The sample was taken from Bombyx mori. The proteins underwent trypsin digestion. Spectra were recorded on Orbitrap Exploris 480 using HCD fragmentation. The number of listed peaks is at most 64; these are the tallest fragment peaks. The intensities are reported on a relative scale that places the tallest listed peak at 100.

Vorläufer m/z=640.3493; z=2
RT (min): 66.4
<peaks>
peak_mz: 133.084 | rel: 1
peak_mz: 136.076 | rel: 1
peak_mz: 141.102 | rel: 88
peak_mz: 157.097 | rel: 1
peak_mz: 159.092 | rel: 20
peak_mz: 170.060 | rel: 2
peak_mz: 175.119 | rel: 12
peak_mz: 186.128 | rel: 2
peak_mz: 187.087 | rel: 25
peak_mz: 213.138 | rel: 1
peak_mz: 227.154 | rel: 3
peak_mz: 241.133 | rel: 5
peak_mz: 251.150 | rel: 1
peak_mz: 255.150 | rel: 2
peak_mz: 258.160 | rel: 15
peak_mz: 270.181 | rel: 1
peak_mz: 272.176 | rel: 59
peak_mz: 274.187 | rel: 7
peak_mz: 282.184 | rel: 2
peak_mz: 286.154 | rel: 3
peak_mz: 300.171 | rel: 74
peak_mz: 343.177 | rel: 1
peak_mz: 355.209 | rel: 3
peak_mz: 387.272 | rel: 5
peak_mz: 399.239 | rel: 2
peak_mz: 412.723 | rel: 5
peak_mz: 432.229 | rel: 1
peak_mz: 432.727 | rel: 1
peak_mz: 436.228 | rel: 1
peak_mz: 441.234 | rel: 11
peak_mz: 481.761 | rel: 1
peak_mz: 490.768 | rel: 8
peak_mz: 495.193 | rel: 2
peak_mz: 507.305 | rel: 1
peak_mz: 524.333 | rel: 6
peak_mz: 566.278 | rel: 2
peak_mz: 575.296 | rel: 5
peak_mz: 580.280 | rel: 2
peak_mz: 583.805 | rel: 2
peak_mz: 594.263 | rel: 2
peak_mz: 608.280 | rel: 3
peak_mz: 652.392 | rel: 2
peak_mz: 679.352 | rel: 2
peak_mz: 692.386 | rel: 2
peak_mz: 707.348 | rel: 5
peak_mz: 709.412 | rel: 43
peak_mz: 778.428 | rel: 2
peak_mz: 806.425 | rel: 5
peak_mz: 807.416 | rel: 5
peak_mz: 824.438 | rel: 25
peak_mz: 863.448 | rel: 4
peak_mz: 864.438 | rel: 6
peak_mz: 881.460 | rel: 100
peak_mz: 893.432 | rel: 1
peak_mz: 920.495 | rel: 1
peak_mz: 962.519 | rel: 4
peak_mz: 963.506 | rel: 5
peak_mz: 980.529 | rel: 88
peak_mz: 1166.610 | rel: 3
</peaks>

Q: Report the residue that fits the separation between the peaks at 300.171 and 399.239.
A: The residue matching the gap of 99.068 is valine (V), residue mass 99.068.

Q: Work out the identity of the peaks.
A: internal-VG at 157.097, immonium W at 159.092, y1+ at 175.119, internal-HI at 251.150, internal-WV-CO at 258.160, a2+ at 272.176, y2+ at 274.187, internal-WV at 286.154, b2+ at 300.171, internal-WVG at 343.177, y3+ at 387.272, b3+ at 399.239, y7++ at 412.723, y8-H2O++ at 432.229, y8-H2O++ isotope at 432.727, y8++ at 441.234, y9-H2O++ at 481.761, y9++ at 490.768, y4-NH3+ at 507.305, y4+ at 524.333, y10-NH3++ at 575.296, y10++ at 583.805, y6-H2O+ at 692.386, y7-H2O+ at 806.425, y7-NH3+ at 807.416, y7+ at 824.438, y8-H2O+ at 863.448, y8-NH3+ at 864.438, y8+ at 881.460, b8+ at 893.432, y9-H2O+ at 962.519, y9-NH3+ at 963.506, y9+ at 980.529, y10+ at 1166.610

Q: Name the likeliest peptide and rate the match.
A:
* LWVGNGEHIVR [99%]

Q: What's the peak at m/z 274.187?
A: m/z 274.187 is y2+: the last 2 residues (VR), charge 1+.